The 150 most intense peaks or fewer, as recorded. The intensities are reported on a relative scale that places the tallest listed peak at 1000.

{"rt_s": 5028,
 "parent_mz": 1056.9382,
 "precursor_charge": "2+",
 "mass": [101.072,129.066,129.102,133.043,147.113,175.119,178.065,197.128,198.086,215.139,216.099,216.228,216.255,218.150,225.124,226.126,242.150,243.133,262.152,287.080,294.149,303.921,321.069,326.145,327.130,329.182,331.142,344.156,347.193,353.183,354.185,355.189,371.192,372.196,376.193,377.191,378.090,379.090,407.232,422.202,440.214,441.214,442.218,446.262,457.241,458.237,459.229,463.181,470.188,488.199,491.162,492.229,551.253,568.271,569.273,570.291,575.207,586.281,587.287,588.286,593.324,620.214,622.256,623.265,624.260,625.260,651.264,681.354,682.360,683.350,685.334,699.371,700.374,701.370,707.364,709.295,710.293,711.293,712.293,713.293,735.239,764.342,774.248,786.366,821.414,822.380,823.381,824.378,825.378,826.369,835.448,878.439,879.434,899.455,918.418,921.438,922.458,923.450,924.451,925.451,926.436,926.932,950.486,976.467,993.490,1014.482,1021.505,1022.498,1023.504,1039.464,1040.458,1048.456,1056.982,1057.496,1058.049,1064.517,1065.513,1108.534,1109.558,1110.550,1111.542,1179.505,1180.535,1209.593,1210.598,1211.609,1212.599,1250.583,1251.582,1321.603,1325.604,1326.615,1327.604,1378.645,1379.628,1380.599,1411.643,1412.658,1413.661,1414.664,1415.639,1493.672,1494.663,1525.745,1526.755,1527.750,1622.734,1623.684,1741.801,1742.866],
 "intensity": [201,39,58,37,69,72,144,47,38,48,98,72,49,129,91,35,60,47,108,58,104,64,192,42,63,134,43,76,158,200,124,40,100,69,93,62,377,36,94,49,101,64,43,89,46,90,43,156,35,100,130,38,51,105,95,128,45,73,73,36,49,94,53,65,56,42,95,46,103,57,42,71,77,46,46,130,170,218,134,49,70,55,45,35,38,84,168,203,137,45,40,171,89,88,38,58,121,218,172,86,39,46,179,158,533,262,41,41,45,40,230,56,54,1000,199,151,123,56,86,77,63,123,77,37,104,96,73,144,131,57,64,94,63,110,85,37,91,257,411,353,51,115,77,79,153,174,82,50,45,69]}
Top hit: C[+57.0215]C[+57.0215]GLEN[+0.9840]GAADWGNNFVEAK - 99%
Modified residues: carbamidomethylation on C1, carbamidomethylation on C2 and deamidation on N6
Precursor error: -2.8 ppm
Share of listed intensity explained: 17%
Protein's organism: Mus musculus
Stretches of unproven order: L4-E5, G7-A8, A9-D10
Matched peaks: y1 +K = 147.113, y2 +A = 218.150, y3 +E = 347.193, y4 +V = 446.262, y5 +F = 593.324, y7 +NN = 821.414, y8 +G = 878.439, y9 +W = 1064.517, y11 +AD = 1250.583, y13 +GA = 1378.645, y14 +N[+0.9840] = 1493.672, b2 +C[+57.0215]C[+57.0215] = 321.069, b3 +G = 378.090, b5 +LE = 620.214, b6 +N[+0.9840] = 735.239, y1-H2O = 129.102, y3-H2O = 329.182, b7-H2O = 774.248, a1 = 133.043, internal-C[+57.0215]GL = 331.142, b3 iso1 = 379.090, y9 iso1 = 1065.513, y11 iso1 = 1251.582, y14 iso1 = 1494.663

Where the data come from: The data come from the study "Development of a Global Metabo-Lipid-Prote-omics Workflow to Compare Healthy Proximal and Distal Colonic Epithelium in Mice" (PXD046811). The sample analysed here came from Mus musculus. Conditions of this sample: genotype: wild type; health: healthy. The digesting enzyme was trypsin. Instrument: Q Exactive HF-X; fragmentation: HCD.